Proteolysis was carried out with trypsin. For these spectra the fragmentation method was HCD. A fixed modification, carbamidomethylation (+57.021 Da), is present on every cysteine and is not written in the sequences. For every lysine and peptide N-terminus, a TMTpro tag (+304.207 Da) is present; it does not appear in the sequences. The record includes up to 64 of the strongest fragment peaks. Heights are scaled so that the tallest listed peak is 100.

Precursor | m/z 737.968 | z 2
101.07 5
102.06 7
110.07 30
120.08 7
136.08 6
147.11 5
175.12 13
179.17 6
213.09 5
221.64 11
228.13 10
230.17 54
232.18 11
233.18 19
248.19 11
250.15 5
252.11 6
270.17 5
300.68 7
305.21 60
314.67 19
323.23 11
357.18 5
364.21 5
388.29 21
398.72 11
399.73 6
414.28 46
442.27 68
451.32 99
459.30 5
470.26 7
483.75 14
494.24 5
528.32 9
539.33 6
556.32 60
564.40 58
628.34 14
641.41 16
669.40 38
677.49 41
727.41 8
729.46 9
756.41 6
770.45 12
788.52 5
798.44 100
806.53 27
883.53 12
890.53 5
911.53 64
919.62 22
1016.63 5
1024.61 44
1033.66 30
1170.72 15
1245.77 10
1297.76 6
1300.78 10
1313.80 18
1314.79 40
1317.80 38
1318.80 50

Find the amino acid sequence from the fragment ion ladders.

In neutral form, the 2+ precursor at m/z 737.968 has a mass of 1473.921 Da.

y fragments, read from the C-terminus, starting with one water and one proton (19.018):
y1 451.32: +432.30 = K(+304.21)
y2 564.40: +113.08 = L/I
y3 677.49: +113.09 = L/I
y4 806.53: +129.04 = E
y5 919.62: +113.09 = L/I
y6 1033.66: +114.04 = N
Delta (MH+ - last y): 441.27 = H with the terminal +304.21

b series | from N-terminus | start H+ (1.007):
b1 442.27: +441.26 = H with the terminal +304.21
b2 556.32: +114.05 = N
b3 669.40: +113.08 = L/I
b4 798.44: +129.04 = E
b5 911.53: +113.09 = L/I
b6 1024.61: +113.08 = L/I
Delta (MH+ - H2O - last b): 432.31 = K(+304.21)

The matched peptide is HNLEIIK, calculated mass 1473.916 Da. The steps do not tell L from I, so the letters chosen there are not shown by the ladders.

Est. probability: 99%
Matched peaks: imm E 102.06; imm H 110.07; int NL 228.13; tag ion 305.21; int NLE 357.18; b4²⁺ 399.73; a1 414.28; b1 442.27; y1 451.32; int NLEI 470.26; a2 528.32; b2 556.32; y2 564.40; a3 641.41; b3 669.40; y3 677.49; precursor-NH3²⁺ 729.46; a4 770.45; y4-H2O 788.52; b4 798.44; y4 806.53; a5 883.53; b5 911.53; y5 919.62; y6-NH3 1016.63; b6 1024.61; y6 1033.66